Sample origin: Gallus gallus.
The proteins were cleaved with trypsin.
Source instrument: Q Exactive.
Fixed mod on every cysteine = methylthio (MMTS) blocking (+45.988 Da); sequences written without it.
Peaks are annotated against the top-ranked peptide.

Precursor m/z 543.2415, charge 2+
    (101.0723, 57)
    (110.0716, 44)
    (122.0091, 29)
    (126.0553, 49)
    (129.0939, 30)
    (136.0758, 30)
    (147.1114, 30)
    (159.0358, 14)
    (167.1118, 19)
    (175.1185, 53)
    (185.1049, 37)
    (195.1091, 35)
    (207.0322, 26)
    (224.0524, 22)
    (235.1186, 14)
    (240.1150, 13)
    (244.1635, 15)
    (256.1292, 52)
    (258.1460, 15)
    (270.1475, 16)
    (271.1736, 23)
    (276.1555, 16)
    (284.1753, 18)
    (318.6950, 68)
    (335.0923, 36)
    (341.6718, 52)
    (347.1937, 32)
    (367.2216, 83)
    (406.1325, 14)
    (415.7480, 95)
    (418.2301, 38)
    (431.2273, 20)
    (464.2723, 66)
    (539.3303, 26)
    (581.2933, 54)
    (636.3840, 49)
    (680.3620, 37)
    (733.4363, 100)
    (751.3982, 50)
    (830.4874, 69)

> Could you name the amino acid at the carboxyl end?
Lysine (K)

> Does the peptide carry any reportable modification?
No, there is none to report.

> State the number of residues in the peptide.
A total of 10 residues.

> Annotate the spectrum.
147.11 is y1, 276.16 is y2, 347.19 is y3, 418.23 is y4, 581.29 is y5, 680.36 is y6, 751.40 is y7, 258.15 is y2-H2O, 431.23 is y8-H2O^2, 122.01 is a1, 101.07 is Q immonium, 136.08 is Y immonium

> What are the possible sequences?
CGQAVYAAEK [99%]

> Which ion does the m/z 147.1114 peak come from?
m/z: 147.1114 | Ion: y1 | Description: the last residue (K), charge 1+